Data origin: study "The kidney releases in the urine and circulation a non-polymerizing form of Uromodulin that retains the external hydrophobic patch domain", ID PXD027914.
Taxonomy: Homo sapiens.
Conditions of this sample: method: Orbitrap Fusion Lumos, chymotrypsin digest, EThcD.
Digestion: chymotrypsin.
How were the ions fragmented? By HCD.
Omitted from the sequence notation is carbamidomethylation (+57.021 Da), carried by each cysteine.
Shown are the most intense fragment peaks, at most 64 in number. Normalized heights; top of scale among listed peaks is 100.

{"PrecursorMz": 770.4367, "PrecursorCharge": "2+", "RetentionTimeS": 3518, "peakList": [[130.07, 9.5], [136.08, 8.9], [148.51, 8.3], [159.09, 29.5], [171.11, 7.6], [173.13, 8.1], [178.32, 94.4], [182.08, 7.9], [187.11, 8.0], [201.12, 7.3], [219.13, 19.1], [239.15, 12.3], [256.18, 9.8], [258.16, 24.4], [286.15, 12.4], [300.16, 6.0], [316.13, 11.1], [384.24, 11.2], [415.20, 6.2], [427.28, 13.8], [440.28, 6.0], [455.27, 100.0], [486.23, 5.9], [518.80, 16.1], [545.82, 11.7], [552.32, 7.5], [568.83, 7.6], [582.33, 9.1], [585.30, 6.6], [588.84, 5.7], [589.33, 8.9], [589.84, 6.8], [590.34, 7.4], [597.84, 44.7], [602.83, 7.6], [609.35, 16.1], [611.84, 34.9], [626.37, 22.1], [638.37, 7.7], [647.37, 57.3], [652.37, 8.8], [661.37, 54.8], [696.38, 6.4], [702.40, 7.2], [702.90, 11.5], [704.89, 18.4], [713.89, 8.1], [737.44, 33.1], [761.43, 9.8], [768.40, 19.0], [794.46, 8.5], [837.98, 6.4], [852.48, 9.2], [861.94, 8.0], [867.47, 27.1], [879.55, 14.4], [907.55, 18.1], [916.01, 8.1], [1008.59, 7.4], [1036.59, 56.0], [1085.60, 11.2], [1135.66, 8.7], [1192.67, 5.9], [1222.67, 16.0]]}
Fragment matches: y2 +SL = 219.13 | y10 = 1085.60 | b2 +VR = 256.18 | b3 +Q = 384.24 | b4 +A = 455.27 | b5 +P = 552.32 | b6 +G = 609.35 | b7 +K = 737.44 | b8 +G = 794.46 | b9 +L = 907.55 | b10 +E = 1036.59 | b10++ = 518.80 | b11 +W = 1222.67 | b11++ = 611.84 | b12++ +V = 661.37 | b13++ +S = 704.89 | y2-H2O = 201.12 | b2-NH3 = 239.15 | b11-H2O++ = 602.83 | b12-H2O++ = 652.37 | a4 = 427.28 | a9 = 879.55 | a10 = 1008.59 | p-H2O++ = 761.43 | GL internal = 171.11 | VS internal = 187.11 | WV-CO internal = 258.16 | WV internal = 286.15 | GLE internal = 300.16 | EW internal = 316.13 | EWV internal = 415.20 | GLEW internal = 486.23 | PGKGLE internal = 582.33 | imm W = 159.09
Best match: VRQAPGKGLEWVSL - confident, 99%
PTMs: none
Theoretical neutral mass: 1538.8569 Da
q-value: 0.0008